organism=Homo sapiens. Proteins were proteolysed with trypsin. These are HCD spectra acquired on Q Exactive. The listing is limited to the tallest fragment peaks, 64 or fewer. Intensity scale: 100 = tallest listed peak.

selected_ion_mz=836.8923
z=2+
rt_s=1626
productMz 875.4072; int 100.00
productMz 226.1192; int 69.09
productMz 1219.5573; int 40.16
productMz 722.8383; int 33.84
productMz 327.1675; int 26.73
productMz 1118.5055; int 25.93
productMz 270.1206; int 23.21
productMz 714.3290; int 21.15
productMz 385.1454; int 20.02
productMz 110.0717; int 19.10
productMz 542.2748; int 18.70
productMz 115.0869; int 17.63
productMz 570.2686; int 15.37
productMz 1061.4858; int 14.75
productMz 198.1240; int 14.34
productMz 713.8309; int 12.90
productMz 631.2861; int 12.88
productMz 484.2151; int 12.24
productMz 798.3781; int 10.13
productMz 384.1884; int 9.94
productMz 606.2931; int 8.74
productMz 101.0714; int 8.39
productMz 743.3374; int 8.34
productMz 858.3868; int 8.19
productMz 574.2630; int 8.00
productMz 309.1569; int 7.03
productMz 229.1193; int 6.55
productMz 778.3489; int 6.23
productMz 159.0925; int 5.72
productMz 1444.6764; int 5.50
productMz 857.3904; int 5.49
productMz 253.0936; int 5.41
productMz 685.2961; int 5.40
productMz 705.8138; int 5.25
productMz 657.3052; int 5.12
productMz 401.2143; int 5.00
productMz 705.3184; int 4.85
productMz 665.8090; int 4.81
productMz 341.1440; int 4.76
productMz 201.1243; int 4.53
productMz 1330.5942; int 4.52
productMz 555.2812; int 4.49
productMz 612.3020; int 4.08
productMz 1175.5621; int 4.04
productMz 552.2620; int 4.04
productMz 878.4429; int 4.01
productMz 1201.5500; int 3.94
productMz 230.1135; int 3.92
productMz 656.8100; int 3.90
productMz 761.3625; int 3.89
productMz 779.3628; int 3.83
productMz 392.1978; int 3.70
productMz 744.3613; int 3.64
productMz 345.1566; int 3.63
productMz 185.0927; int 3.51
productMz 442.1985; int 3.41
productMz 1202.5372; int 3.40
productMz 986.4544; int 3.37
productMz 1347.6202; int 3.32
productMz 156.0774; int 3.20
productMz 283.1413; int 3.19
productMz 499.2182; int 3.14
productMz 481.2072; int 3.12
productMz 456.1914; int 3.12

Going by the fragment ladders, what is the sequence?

The precursor has m/z 836.8923 and charge 2+, which gives a neutral mass of 1671.770 Da.

Here is the y series, read from the C-terminus and starting from water plus a proton (19.018):
y2 270.1206: +251.1028 = a gap that may be H + N (this step gives no order)
y3 385.1454: +115.0248 = D
y4 484.2151: +99.0697 = V
y5 631.2861: +147.0710 = F
y6 778.3489: +147.0628 = F
y7 875.4072: +97.0583 = P
y8 1061.4858: +186.0786 = W
y9 1118.5055: +57.0197 = G
y10 1219.5573: +101.0518 = T
y11 1347.6202: +128.0629 = Q
y12 1444.6764: +97.0562 = P
Difference between MH+ and the last y ion: 228.10 = a gap that may be D + L/I, or E + V, or M + P, or N + N (this step gives no order)

In the b series, reading runs from the N-terminus and begins at a proton (1.007):
b2 229.1193: +228.1120 = a gap that may be D + L/I, or E + V, or M + P (this step gives no order)
b? 555.2812: +326.1619 = a gap, left open
b? 612.3020: +57.0208 = G
b? 798.3781: +186.0761 = W

These steps get as far as {228.1120}PQTGWPFFVD{251.1028}, leaving the gaps open.

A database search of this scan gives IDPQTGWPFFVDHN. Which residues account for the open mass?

228.1120: ID, 228.111 by calculation
251.1028: HN, 251.102 by calculation
The peptide's calculated mass is 1671.768 Da.

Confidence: 0.99
Labelled peaks: 270.1206 [y(2)], 385.1454 [y(3)], 484.2151 [y(4)], 631.2861 [y(5)], 778.3489 [y(6)], 875.4072 [y(7)], 1061.4858 [y(8)], 1118.5055 [y(9)], 1219.5573 [y(10)], 1347.6202 [y(11)], 1444.6764 [y(12)], 722.8383 [y(12)++], 229.1193 [b(2)], 555.2812 [b(5)], 612.3020 [b(6)], 798.3781 [b(7)], 253.0936 [y(2)-NH3], 857.3904 [y(7)-H2O], 858.3868 [y(7)-NH3], 1201.5500 [y(10)-H2O], 1202.5372 [y(10)-NH3], 1330.5942 [y(11)-NH3], 665.8090 [y(11)-NH3++], 713.8309 [y(12)-H2O++], 714.3290 [y(12)-NH3++], 201.1243 [a(2)], 198.1240 [internal PQ-CO], 226.1192 [internal PQ], 230.1135 [internal QT], 309.1569 [internal PQT-H2O], 327.1675 [internal PQT], 341.1440 [internal DPQ], 345.1566 [internal TGW], 384.1884 [internal PQTG], 392.1978 [internal PFF], 570.2686 [internal PQTGW], 606.2931 [internal PFFVD], 101.0714 [imm. Q], 110.0717 [imm. H], 159.0925 [imm. W]